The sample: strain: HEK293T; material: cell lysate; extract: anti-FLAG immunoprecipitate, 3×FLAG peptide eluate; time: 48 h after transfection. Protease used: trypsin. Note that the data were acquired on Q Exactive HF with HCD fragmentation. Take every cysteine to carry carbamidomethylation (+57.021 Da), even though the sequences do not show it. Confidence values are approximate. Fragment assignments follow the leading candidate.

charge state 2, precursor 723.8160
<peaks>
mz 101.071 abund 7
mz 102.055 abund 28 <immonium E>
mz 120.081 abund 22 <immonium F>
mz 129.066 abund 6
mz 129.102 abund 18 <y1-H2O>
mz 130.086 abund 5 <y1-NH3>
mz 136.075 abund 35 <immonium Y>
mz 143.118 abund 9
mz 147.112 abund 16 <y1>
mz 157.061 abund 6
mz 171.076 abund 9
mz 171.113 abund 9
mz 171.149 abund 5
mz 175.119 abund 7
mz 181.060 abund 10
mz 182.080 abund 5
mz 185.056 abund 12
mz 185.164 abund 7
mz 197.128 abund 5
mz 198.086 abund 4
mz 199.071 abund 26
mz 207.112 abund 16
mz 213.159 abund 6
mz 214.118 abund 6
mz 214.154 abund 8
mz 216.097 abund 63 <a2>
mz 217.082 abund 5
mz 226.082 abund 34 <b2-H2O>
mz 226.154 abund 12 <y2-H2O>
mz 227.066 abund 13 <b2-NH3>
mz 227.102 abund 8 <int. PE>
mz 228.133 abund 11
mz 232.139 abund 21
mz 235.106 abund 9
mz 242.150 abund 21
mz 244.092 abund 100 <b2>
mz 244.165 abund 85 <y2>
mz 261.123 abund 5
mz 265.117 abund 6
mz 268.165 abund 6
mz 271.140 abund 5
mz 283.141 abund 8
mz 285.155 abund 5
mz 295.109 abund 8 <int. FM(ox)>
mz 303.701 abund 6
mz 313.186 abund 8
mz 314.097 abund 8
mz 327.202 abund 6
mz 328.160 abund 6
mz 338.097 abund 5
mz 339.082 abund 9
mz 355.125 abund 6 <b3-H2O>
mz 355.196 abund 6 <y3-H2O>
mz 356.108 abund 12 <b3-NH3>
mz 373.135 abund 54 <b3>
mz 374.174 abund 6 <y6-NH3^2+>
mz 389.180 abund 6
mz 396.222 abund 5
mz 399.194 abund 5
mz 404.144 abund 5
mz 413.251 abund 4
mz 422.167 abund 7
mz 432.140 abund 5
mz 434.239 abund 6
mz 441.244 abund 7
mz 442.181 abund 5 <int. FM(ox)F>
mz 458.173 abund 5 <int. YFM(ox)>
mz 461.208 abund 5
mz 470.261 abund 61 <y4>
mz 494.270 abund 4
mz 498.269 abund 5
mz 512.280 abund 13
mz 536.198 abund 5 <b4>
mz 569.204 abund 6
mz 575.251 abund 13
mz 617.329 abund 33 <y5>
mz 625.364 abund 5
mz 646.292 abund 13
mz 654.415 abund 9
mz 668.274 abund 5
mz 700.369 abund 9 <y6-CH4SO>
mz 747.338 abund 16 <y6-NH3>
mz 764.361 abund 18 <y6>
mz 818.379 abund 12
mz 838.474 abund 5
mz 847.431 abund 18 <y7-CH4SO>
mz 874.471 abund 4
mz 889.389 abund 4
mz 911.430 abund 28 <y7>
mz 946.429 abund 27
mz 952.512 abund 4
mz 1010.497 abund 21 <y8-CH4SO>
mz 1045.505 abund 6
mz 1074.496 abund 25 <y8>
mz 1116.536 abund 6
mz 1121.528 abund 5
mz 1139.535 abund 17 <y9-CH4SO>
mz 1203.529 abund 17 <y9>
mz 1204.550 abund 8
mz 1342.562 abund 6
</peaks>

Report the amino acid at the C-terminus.
K, lysine.

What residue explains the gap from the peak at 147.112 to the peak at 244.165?
The gap amounts to 97.053; the matching residue is proline (P) at residue mass 97.053.

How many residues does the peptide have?
It contains 11 residues.

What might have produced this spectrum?
NEEYFM(ox)FPEPK
Confidence: 99%

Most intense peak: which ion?
Ion: b2. m/z: 244.092. Corresponds to the first 2 residues (NE), charge 1+.

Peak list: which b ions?
b2, b3 and b4.